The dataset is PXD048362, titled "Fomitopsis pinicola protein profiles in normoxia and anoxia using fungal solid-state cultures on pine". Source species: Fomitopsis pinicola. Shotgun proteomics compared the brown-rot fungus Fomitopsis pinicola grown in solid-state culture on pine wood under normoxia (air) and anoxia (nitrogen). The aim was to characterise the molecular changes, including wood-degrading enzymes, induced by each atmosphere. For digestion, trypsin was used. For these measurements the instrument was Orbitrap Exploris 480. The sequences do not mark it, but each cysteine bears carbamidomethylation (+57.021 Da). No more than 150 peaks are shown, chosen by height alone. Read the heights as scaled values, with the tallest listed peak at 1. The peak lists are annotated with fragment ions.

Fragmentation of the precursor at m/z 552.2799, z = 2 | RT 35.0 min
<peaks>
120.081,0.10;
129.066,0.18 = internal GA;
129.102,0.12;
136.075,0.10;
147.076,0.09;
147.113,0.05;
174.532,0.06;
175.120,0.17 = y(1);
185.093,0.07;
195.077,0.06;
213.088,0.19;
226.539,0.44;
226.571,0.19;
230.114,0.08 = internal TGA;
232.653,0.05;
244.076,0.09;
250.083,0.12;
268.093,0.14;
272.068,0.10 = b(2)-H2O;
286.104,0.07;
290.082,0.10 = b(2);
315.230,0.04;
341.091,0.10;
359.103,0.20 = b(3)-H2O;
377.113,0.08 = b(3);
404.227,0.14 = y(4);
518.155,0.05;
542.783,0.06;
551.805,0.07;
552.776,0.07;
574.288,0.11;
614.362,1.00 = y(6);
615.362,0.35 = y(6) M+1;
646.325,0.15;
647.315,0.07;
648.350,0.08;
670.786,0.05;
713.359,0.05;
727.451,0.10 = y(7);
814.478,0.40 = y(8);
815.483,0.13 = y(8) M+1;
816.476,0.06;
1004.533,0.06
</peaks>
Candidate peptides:
- ECSLPITGAR (99%)
Modified residues: only the fixed ones; Precursor error: +1.0 ppm; Intensity explained: 51%; Cleavages seen: 5 of 9; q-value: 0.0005; Neutral mass: 1102.545 Da